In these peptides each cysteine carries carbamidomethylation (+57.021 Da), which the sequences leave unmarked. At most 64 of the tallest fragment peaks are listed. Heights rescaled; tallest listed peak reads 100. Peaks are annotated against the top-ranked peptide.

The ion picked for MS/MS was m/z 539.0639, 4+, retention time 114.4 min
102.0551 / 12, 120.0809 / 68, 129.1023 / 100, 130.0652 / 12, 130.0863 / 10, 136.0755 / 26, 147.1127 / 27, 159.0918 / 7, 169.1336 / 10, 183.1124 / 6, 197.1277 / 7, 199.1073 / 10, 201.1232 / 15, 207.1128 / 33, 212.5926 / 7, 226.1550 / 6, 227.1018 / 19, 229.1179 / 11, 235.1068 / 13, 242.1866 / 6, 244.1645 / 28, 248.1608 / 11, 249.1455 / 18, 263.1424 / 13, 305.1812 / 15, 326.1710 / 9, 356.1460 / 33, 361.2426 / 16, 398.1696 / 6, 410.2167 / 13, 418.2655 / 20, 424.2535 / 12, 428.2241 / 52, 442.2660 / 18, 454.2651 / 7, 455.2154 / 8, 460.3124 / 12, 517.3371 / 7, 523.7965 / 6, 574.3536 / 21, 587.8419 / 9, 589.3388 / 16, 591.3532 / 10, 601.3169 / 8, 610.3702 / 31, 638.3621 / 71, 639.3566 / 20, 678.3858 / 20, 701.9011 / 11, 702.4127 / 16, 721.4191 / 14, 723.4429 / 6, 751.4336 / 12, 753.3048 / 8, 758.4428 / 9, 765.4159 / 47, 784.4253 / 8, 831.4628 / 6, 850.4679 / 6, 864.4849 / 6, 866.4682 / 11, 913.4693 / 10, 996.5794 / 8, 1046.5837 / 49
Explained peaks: 147.1127 is y1, 305.1812 is y3, 418.2655 is y4, 517.3371 is y5, 574.3536 is y6, 721.4191 is y7, 850.4679 is y8, 1046.5837 is y10, 523.7965 is y10++, 587.8419 is y11++, 701.9011 is y13++, 758.4428 is y14++, 428.2241 is b4, 263.1424 is b5++, 638.3621 is b6, 751.4336 is b7, 866.4682 is b8, 129.1023 is y1-H2O, 130.0863 is y1-NH3, 201.1232 is y2-NH3, 410.2167 is b4-H2O, 610.3702 is a6, 169.1336 is int. PV-CO, 197.1277 is int. PV, 226.1550 is int. KP, 229.1179 is int. ID, 242.1866 is int. IK, 326.1710 is int. PVE, 454.2651 is int. DIKP, 102.0551 is imm E, 120.0809 is imm F
Peptide matches:
1. RPSSPLIDIKPVEFGVLSAK	99%
Modified residues: none | Chemical formula: C99H165N25O28 | Precursor error: +0.4 ppm | Matched intensity: 58% | Bonds covered: 14 of 19 | Taxon: Mus musculus | Precursor neutral mass: 2152.226 Da | Order not shown by the fragments: R1-S4, P11-V12, S18-A19
Likely also present: SFYPEEVSSMVLTK (3+), giving 235.1068 is b2, 248.1608 is y2, 361.2426 is y3, 398.1696 is b3, 460.3124 is y4, 591.3532 is y5, 678.3858 is y6, 753.3048 is b6, 765.4159 is y7, 864.4849 is y8

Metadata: Organism of origin: Mus musculus. Experimental condition: genotype: wild type; material: forebrain; extract: integral membrane fraction (carbonate-extracted); time: adult. Proteins were cut into peptides with trypsin.